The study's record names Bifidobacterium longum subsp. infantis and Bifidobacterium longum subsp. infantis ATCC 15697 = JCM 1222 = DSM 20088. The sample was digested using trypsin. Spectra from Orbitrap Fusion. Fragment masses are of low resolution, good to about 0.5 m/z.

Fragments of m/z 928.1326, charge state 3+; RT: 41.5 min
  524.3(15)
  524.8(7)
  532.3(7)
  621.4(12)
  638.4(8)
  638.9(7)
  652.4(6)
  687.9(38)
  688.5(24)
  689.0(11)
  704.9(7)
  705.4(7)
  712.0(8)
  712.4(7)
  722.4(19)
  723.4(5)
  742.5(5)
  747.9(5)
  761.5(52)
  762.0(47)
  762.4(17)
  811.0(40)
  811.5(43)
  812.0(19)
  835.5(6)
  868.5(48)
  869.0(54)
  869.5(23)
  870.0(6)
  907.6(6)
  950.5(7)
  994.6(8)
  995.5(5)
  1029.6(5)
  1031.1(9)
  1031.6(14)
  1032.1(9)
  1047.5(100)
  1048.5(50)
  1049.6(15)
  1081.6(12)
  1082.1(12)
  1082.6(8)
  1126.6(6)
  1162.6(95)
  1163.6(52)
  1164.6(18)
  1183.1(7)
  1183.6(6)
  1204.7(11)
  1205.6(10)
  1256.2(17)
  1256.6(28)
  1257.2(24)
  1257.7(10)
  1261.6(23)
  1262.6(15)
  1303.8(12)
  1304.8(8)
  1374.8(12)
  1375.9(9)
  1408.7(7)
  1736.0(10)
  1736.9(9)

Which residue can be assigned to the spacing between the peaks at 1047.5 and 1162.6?
The residue matching the gap of 115.1 is aspartate (D), residue mass 115.0.

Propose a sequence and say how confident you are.
* FVAVDPHDIPIVAFVDPDLTDSM(ox)PR (0.99)

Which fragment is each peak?
1047.5: y9
1162.6: y10
1163.6: y10 13C
761.5: b14^2+
1048.5: y9 13C
868.5: b16^2+
811.0: b15^2+
687.9: b13^2+
1261.6: y11
722.4: y6
1256.2: b23^2+
524.3: y9^2+
1262.6: y11 13C
1303.8: b12
1374.8: b13
621.4: y5
1081.6: b20^2+
1204.7: b11
1205.6: b11 13C
1736.0: b16
1736.9: b16 13C
1031.1: b19^2+
1375.9: b13 13C
994.6: b9
532.3: b5
704.9: y12^2+
1408.7: y12
950.5: y8
1183.6: y21^2+
652.4: b12^2+
835.5: y7
723.4: y6 13C
1029.6: y9-H2O
995.5: b9 13C